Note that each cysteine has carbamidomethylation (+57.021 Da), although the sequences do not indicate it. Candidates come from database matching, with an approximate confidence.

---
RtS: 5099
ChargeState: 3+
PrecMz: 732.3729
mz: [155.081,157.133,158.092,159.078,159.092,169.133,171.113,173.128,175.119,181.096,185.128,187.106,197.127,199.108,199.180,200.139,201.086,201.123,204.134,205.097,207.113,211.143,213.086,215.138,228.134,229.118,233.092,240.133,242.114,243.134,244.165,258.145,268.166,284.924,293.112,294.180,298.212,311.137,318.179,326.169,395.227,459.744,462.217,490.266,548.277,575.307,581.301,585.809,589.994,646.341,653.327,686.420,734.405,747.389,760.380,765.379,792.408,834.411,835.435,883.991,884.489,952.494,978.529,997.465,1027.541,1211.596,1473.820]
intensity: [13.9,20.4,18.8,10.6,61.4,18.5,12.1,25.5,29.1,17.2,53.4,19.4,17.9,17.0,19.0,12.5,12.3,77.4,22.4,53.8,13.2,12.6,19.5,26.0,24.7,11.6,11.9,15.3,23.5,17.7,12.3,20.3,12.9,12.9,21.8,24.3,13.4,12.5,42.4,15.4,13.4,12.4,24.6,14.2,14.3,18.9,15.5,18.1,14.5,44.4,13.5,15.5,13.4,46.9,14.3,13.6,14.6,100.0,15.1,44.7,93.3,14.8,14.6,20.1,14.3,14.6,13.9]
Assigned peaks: 462.217 -> y4; 575.307 -> y5; 646.341 -> y6; 747.389 -> y7; 834.411 -> y8; 997.465 -> y9; 1211.596 -> y11; 205.097 -> b2; 318.179 -> b3; 258.145 -> y2-H2O; 490.266 -> int. VFKD
Proposed sequence: FGLYEVFKDVYSTALGEEK (probable)
Modifications: none
Monoisotopic mass: 2194.0834 Da
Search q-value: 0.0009
From protein: Uncharacterized protein (PHATRDRAFT_22279, B7G6E4)

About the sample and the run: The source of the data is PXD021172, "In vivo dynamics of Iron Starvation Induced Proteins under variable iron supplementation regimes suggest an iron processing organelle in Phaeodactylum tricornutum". The sample comes from Phaeodactylum tricornutum. The sample: material: cells. Digestion enzyme: trypsin. MS used: Q Exactive Plus.